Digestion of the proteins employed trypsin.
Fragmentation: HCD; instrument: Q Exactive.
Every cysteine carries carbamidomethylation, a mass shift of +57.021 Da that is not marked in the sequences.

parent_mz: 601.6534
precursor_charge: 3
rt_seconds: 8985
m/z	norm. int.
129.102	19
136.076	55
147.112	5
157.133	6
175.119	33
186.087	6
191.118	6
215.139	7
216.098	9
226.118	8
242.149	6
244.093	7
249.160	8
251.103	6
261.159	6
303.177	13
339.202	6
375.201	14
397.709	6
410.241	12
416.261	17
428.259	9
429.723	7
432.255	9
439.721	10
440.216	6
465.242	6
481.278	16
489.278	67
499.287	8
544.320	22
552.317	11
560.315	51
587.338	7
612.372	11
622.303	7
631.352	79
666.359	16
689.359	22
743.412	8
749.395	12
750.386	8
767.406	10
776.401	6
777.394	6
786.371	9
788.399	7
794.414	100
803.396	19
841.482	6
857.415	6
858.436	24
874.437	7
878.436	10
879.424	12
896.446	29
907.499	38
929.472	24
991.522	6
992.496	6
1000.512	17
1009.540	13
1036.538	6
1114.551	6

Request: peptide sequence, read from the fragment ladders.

Neutral mass 1801.938 Da (precursor m/z 601.6534, 3+).

y series read C-terminus first; origin at water plus a proton (19.018):
y1 175.119: +156.101 = R
y2 303.177: +128.058 = Q
y3 416.261: +113.084 = L/I
y4 544.320: +128.059 = Q
y5 631.352: +87.032 = S
y6 794.414: +163.062 = Y
y7 907.499: +113.085 = L/I
y8 1036.538: +129.039 = E
Final y -> MH+: 766.41 = an unassigned stretch

b ions: N-terminus first, starting mass one proton (1.007):
b 410.241: +409.234 = an unassigned stretch
b 481.278: +71.037 = A
b 552.317: +71.039 = A
b 666.359: +114.042 = N
b 767.406: +101.047 = T
b 896.446: +129.040 = E
b 1009.540: +113.094 = L/I

The steps fix [gap 409.234]AANTELYSQLQR, where a mass stands for residues that they leave open. Read L as L or I.

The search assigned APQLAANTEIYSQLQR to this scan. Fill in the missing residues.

409.234 = APQL (calculated 409.233)
Calculated mass 1801.932 Da; observed 1801.938 Da.

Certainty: very high
Peak identities:
136.076 imm Y
175.119 y1
186.087 internal AN
216.098 internal NT
226.118 internal PQ
242.149 internal QL
251.103 internal YS
303.177 y2
339.202 internal PQL
397.709 y6 2+
410.241 b4
416.261 y3
481.278 b5
544.320 y4
552.317 b6
631.352 y5
666.359 b7
749.395 b8-H2O
750.386 b8-NH3
767.406 b8
776.401 y6-H2O
777.394 y6-NH3
794.414 y6
878.436 b9-H2O
879.424 b9-NH3
896.446 b9
907.499 y7
991.522 b10-H2O
992.496 b10-NH3
1009.540 b10
1036.538 y8